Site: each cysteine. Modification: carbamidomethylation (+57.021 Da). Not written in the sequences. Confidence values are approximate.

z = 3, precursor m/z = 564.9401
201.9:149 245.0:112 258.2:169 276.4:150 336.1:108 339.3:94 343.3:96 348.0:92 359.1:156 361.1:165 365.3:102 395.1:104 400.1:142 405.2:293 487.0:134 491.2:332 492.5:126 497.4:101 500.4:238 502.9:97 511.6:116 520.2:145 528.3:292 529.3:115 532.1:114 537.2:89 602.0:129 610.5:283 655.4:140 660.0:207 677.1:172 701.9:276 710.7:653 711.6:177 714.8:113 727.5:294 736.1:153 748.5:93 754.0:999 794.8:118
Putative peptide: DASTVQSQKAEGTGDAK
ID confidence: secure, 98%
Formula: C67H113N21O30 | Monoisotopic mass: 1691.7962 Da | Precursor mass error: +1.3 ppm | Intensity explained: 38% | Bonds covered: 6 of 16 | Protein match: High mobility group nucleosome-binding domain-containing protein 4 (HMGN4, Q2YDK4) | Organism: Bos taurus | Residues the ladder does not order: D1-A2, Q6-A10, E11-G12, T13-K17
Fragment assignments:
491.2  y5
502.9  y10^2 or y15^3
602.0  b6 or b12^2
610.5  y12^2
660.0  y13^2
677.1  y7
710.7  y14^2
754.0  y15^2

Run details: organism=Bos taurus. Experimental condition: material: brain cortex; health: healthy; treatment: aged (16-24 years). Digestion: trypsin. Fragmentation by CID; spectra measured on LTQ Orbitrap. Fragments were measured at unit resolution, so match them within 0.5 m/z.